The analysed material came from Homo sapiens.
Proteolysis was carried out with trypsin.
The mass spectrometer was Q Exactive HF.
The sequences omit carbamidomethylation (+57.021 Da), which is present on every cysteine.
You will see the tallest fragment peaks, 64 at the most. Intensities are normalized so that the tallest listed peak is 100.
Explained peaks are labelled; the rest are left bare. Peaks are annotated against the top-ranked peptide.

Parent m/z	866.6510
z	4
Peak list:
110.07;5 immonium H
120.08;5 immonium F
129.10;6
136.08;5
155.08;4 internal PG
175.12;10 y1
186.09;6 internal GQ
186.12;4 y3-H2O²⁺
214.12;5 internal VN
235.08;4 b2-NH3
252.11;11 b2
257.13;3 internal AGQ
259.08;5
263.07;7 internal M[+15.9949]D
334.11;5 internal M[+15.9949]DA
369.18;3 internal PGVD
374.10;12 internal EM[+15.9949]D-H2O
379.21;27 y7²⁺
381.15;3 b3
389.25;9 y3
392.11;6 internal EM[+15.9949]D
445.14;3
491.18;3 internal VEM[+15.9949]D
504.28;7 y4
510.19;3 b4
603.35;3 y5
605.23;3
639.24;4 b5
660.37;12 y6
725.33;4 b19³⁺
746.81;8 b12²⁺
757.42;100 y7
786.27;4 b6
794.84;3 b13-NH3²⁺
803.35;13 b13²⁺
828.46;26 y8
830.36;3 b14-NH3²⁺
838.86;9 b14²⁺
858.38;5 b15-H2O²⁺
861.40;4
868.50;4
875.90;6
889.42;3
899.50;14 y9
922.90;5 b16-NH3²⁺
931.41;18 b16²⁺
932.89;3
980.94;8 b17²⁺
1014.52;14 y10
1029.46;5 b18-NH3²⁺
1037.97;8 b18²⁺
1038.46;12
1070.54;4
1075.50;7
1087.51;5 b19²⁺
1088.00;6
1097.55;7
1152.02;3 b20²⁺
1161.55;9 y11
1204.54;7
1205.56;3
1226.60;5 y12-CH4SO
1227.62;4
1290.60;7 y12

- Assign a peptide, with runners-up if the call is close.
    NHEEEM[+15.9949]KEFSSQLAGQVNVEM[+15.9949]DAAPGVDLTR (prob. 0.99)

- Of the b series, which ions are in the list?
  b2, b3, b4, b5, b6, b12, b13, b14, b16, b17, b18, b19 and b20.

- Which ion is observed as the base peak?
  The peak at m/z 757.42 belongs to y7, i.e. the last 7 residues (PGVDLTR), charge 1+.